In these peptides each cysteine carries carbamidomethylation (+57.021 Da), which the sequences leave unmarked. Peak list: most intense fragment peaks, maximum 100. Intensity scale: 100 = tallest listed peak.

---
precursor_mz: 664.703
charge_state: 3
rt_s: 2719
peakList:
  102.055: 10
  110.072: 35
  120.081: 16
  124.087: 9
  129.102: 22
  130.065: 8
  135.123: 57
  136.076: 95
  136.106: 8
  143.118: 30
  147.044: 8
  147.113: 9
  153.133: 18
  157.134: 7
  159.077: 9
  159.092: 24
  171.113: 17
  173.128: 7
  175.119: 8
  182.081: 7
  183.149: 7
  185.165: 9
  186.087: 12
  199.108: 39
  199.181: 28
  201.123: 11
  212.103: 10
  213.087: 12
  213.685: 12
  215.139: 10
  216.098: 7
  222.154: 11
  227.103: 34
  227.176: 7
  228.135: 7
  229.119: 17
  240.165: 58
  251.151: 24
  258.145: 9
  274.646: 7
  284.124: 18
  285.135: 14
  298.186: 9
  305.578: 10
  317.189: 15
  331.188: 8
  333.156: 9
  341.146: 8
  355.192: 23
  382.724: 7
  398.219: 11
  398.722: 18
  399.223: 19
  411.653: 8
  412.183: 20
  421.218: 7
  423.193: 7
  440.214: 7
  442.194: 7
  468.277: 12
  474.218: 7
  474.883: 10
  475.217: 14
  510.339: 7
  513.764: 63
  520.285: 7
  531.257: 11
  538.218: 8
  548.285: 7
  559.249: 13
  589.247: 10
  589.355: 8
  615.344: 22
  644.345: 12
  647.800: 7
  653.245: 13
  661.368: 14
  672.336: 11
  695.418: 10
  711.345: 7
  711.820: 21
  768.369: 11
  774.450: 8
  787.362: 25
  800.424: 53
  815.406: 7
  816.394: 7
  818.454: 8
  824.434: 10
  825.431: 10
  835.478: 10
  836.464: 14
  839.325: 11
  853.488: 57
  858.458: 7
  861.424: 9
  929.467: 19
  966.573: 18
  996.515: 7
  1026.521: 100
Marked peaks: 1026.521: y9 | 136.076: imm Y | 513.764: y9^2 | 240.165: y2 | 135.123: y1-H2O | 853.488: b8 | 800.424: y7 | 355.192: y3 | 615.344: y5 | 412.183: internal PEGQ | 929.467: y8 | 284.124: internal PEG | 153.133: y1 | 966.573: b9 | 120.081: imm F | 836.464: b8-NH3 | 559.249: internal PEGQF | 468.277: y4 | 672.336: internal PEGQFI | 222.154: y2-H2O | 102.055: imm E | 835.478: b8-H2O | 695.418: b6 | 298.186: b2 | 333.156: internal GQF | 136.106: y1-NH3 | 382.724: b7-H2O^2 | 510.339: b4
Suggested sequence: YK[Label:13C(6)]VLNASAIPEGQFIDSK[Label:13C(6)], probability 99%
Calculated monoisotopic mass: 1991.0767 Da
Intensity explained: 47%
Bonds covered: 12 of 17
Neutral mass: 1991.087 Da
Order not fixed by the main ion series: Y1-K2, V3-L4, N5-A6, S7-A8, G12-Q13

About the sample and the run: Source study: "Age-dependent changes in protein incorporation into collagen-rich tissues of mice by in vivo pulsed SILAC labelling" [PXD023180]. Origin (species): Mus musculus. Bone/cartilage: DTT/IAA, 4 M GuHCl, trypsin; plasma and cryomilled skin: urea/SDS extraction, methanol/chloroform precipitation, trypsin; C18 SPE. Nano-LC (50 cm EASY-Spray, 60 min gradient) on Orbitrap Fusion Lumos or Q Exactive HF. Recorded for this sample: treatment: pulsed SILAC heavy lysine diet. Cleaved with trypsin. Fragmentation method: HCD.